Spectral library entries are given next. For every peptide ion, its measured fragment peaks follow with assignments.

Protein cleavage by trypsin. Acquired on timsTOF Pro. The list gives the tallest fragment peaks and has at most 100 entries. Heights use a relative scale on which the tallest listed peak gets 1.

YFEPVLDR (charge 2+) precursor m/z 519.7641
213.098:0.041, 249.122:0.046, 253.154:0.024, 266.649:0.033, 273.116:0.044 y2-NH3
282.142:0.021, 283.141:0.176 a2, 298.117:0.016, 302.094:0.024, 310.211:0.022 PVL internal
311.138:0.028 b2, 317.181:0.019, 324.186:0.026, 330.186:0.016, 335.126:0.018
355.170:0.016, 359.204:0.026, 361.180:0.017, 371.174:0.019, 371.193:0.023
378.923:0.024, 386.206:0.105 y3-NH3, 396.191:0.040, 403.229:0.086 y3, 403.773:0.018
404.196:0.020, 405.160:0.020, 408.254:0.023, 408.286:0.016, 410.688:0.023
411.188:0.027, 419.795:0.022, 421.071:0.026, 426.244:0.030, 434.237:0.055
438.234:0.032 y7 2+, 440.182:0.027 b3, 441.267:0.019, 443.225:0.024, 446.086:0.027
452.727:0.047, 455.227:0.018, 459.270:0.019, 469.211:0.023, 472.151:0.017
474.160:0.028, 475.173:0.019, 487.334:0.018, 488.211:0.016, 488.294:0.022
502.298:0.181 y4, 502.323:0.017, 511.246:0.017, 514.208:0.017, 532.285:0.123
537.273:0.031, 540.127:0.017, 546.224:0.016, 548.318:0.019, 555.257:0.017
560.782:0.033, 569.786:0.025, 570.289:0.027, 582.322:0.035 y5-NH3, 583.326:0.043
587.286:0.018, 596.186:0.016, 597.794:0.022, 598.239:0.016, 599.349:1.000 y5
599.390:0.042, 605.297:0.022, 610.264:0.023, 618.817:0.032, 633.233:0.037
635.313:0.034, 637.210:0.021, 639.345:0.018, 645.371:0.017, 646.365:0.017
648.233:0.058, 652.322:0.054, 664.314:0.024, 668.360:0.023, 676.332:0.019
683.297:0.025, 710.383:0.158 y6-H2O, 722.277:0.016, 728.392:0.195 y6, 730.395:0.068
758.869:0.022, 760.448:0.017, 766.398:0.088, 768.410:0.080, 821.406:0.019
844.429:0.016, 875.463:0.282 y7, 905.464:0.024, 1041.522:0.019, 1311.606:0.022
Chance of being right: 99%

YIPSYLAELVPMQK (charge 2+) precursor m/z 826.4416
249.158:0.082 a2, 275.169:0.024 y2, 277.152:0.016 b2, 314.175:0.016, 330.142:0.060 PSY-H2O internal
348.155:0.087 PSY internal, 357.157:0.043 PMQ internal, 406.208:0.040 y3, 433.243:0.056 a4, 435.221:0.011 SYLA internal
443.227:0.011 b4-H2O, 461.238:0.119 b4, 483.224:0.014, 485.253:0.018 y4-H2O, 486.236:0.011 y4-NH3
503.262:0.646 y4, 514.266:0.019, 526.323:0.033, 532.274:0.105 PSYLA internal, 564.262:0.012
590.311:0.011, 596.305:0.017 a5, 602.330:0.141 y5, 615.316:0.011, 624.298:0.031 b5
632.322:0.017, 643.307:0.043, 661.318:0.139 PSYLAE internal, 677.347:0.015, 679.362:0.045 y12-H2O 2+
689.381:0.028, 695.338:0.017, 715.413:0.105 y6, 737.382:0.026 b6, 746.410:0.042
756.393:0.040, 774.400:0.222, 844.456:0.230 y7, 855.459:0.022, 873.470:0.191
915.493:0.304 y8, 937.463:0.020 b8, 969.503:0.016, 1028.578:0.127 y9, 1149.632:0.013
1191.641:0.073 y10, 1278.678:0.016 y11, 1279.681:0.027, 1288.663:0.010, 1375.727:1.000 y12
1488.802:0.040 y13, 1651.873:0.021 precursor
Chance of being right: 99%

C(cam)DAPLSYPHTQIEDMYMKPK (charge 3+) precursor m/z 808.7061
204.081:0.047, 220.073:0.052, 248.069:0.060 a2, 256.091:0.047, 276.064:0.080 b2
278.057:0.042, 280.166:0.092, 289.160:0.060, 347.101:0.240 b3, 348.147:0.055
360.172:0.060, 361.099:0.184, 372.258:0.060 y3, 373.122:0.047, 379.110:0.148
394.188:0.042, 404.187:0.127, 415.233:0.059, 444.226:0.051, 450.187:0.056
458.182:0.057, 462.181:0.052, 475.741:0.053, 478.183:0.085, 480.245:0.042
486.246:0.076, 494.169:0.047, 509.734:0.049, 525.245:0.071, 535.196:0.047
541.266:0.044, 551.251:0.094, 557.242:0.045 b5, 559.220:0.042, 571.745:0.044 b10 2+
589.314:0.059, 608.223:0.260, 618.270:0.045, 619.212:0.045, 642.313:0.102
650.744:0.045, 652.323:0.053, 652.702:0.061, 654.354:0.045, 660.215:0.145
666.360:0.066 y5, 666.713:0.068, 669.176:0.054, 675.727:0.104, 683.322:0.049 b12-H2O 2+
693.299:0.074, 693.337:0.213 y17 3+, 716.162:0.063, 718.357:0.077, 722.262:0.052
725.856:0.047, 752.362:0.398 y12-NH3 2+, 753.348:0.119, 761.373:0.052, 765.394:0.080
767.354:0.043, 768.393:0.107, 771.381:0.073, 774.381:0.051, 775.856:0.057
778.386:0.060, 794.779:0.045, 800.315:0.110, 806.853:0.046, 810.348:0.068
865.436:0.261, 890.925:0.087 y14 2+, 896.463:0.054, 912.440:0.045 y7, 967.488:0.127
990.988:0.126 y16 2+, 1029.494:0.123, 1030.529:0.053, 1040.509:0.570, 1065.494:0.118
1083.519:0.057, 1115.471:0.055, 1120.518:0.061, 1132.542:0.052 y19 2+, 1133.041:0.086 y19 2+ iso1
1138.550:0.128, 1139.544:0.619, 1141.553:0.085, 1237.601:0.135, 1320.425:0.118
1369.648:0.158, 1455.689:0.119, 1576.710:0.144, 1599.762:0.229 y13-H2O, 1617.762:0.377 y13
1867.870:0.369 y15, 2061.003:0.108 y17-NH3, 2078.005:1.000 y17, 2149.055:0.337 y18, 2152.046:0.113
Chance of being right: 99%

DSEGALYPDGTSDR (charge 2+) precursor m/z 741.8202
203.008:0.026, 314.094:0.042 b3-H2O, 314.115:0.037, 316.108:0.022, 324.102:0.038
330.109:0.033, 332.108:0.061 b3, 340.124:0.036, 345.135:0.032, 349.320:0.028
357.177:0.019, 358.115:0.037, 371.114:0.025 b4-H2O, 380.199:0.021, 385.096:0.028
389.134:0.039 b4, 392.176:0.023, 421.161:0.023, 424.221:0.024, 426.200:0.024
429.159:0.026, 430.228:0.042, 432.719:0.048, 442.148:0.025 b5-H2O, 446.677:0.035
447.175:0.037, 455.261:0.032, 460.163:0.077 b5, 489.227:0.036, 522.244:0.027
523.749:0.033, 528.223:0.031, 535.240:0.119 y5, 545.080:0.048, 547.260:0.023
555.243:0.054 b6-H2O, 573.248:0.183 b6, 573.293:0.025, 578.227:0.037, 579.706:0.026
580.308:0.032, 582.754:0.022, 587.247:0.023, 592.304:0.020, 593.237:0.020
605.223:0.023, 612.003:0.027, 613.663:0.034, 617.267:0.020, 617.782:0.051
633.252:0.030 y6-NH3, 633.316:0.034, 636.295:0.022, 640.787:0.034 y12 2+, 644.234:0.035
647.359:0.027, 685.327:0.033, 685.405:0.024, 687.289:0.020, 707.301:0.020
710.826:0.027, 713.856:0.027, 718.301:0.050 b7-H2O, 718.707:0.027, 721.290:0.026
732.850:0.027, 733.245:0.028, 733.310:0.080 precursor-NH3 2+, 733.823:0.035, 736.455:0.021
743.812:0.025, 747.325:1.000 y7, 748.363:0.070, 781.289:0.041, 803.333:0.024
846.343:0.024, 870.445:0.064, 875.360:0.024, 890.370:0.056, 893.352:0.043 y8-NH3
908.383:0.571, 910.387:0.560 y8, 914.386:0.027, 939.260:0.036, 945.441:0.030
978.447:0.023, 1023.464:0.228 y9, 1025.503:0.030, 1033.434:0.025, 1038.342:0.023
1071.484:0.032, 1094.512:0.020 y10, 1094.564:0.027, 1095.507:0.040, 1151.531:0.172 y11
1157.483:0.023, 1169.508:0.027, 1280.570:0.027 y12, 1281.552:0.028, 1481.730:0.072
Chance of being right: 99%